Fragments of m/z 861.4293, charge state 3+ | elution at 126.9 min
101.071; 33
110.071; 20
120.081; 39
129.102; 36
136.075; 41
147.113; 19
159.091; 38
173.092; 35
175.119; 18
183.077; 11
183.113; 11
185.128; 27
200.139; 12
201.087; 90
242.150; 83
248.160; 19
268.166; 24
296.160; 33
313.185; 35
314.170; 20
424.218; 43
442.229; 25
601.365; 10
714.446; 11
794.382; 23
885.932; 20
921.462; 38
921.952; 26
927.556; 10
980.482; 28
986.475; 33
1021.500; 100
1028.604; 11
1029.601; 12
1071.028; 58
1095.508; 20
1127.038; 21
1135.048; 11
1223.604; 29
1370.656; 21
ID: EALQVAEAGTELFKDSVTMWQTK
Match confidence: 0.99
Modified residues: none
Formula: C114H180N28O38S
Theoretical neutral mass: 2581.2734 Da
Mass error: -2.8 ppm
Share of listed intensity explained: 78%
Backbone bonds with an ion: 13 of 22
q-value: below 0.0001
Order taken from the database: E1-A2, A6-E7, G9-L12, S16-V17, T18-Q21
Peak annotations: y18(2+) = 1021.500, b2 = 201.087, internal LQ = 242.150, y19(2+) = 1071.028, b4-H2O = 424.218, imm F = 120.081, y16(2+) = 921.462, imm W = 159.091, y1-H2O = 129.102, internal ALQ = 313.185, a2 = 173.092, imm Q = 101.071, b3-H2O = 296.160, y10 = 1223.604, y8 = 980.482, internal AL = 185.128, b4 = 442.229, y6 = 794.382, y11 = 1370.656, y9 = 1095.508, y15(2+) = 885.932, b3 = 314.170, y2 = 248.160, y1 = 147.113, b2-H2O = 183.077, y20(2+) = 1135.048

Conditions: Taxon: Mus musculus. Conditions of this sample: strain: E14 embryonic stem cells; material: nuclear extract; genotype: endogenous N-terminal FLAG-HA-tagged Kat6b; treatment: FLAG affinity purification, bait KAT6B; extract: anti-FLAG pull-down eluate, in-gel trypsin digest. For digestion, trypsin was used. The instrument was Orbitrap Fusion Lumos, and the fragmentation method was HCD.